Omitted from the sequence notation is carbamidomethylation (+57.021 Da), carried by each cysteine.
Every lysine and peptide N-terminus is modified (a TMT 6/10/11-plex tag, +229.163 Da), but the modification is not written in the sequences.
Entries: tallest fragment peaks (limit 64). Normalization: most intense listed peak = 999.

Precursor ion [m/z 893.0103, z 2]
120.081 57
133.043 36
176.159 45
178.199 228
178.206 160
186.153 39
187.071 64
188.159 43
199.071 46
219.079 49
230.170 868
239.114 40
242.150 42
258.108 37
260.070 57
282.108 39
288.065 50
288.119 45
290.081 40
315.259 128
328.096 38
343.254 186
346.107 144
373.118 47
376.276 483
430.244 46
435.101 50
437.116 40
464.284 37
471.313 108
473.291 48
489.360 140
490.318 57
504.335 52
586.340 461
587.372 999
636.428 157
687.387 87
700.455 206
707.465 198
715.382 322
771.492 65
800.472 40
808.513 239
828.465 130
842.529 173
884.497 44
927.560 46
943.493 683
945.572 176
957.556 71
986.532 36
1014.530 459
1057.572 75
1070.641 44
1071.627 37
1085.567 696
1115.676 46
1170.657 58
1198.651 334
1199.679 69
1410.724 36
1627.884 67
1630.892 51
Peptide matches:
#1 LQDEIDAALPNK (secure)
Mods: only the fixed ones
Precursor mass error: -1.4 ppm
Bond coverage: 11 of 11
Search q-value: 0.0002
Protein match: Cytochrome P450 3A13 (Cyp3a13, Q64464)
Neutral mass: 1784.006 Da
Fragment ions: 376.276 y1; 490.318 y2; 587.372 y3; 700.455 y4; 771.492 y5; 842.529 y6; 957.556 y7; 1070.641 y8; 1199.679 y9; 343.254 b1; 471.313 b2; 586.340 b3; 715.382 b4; 828.465 b5; 943.493 b6; 1014.530 b7; 1085.567 b8; 1198.651 b9; 473.291 y2-NH3; 315.259 a1; 687.387 a4; 800.472 a5; 986.532 a7; 1057.572 a8; 1170.657 a9; 884.497 parent-NH3^2+; 187.071 internal DA; 258.108 internal DAA; 230.170 cleaved tag

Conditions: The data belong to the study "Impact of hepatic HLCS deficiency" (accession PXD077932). This one is from Mus musculus. Experimental condition: run type: fraction series; material: liver; genotype: Hlcs floxed; time: 24 h fasted; tmt mix: eGFP-injected control and iCre-injected Hlcs liver knockout; fraction: 13. Digestion was done with trypsin. For these measurements the instrument was Orbitrap Fusion Lumos and fragmentation was done by HCD.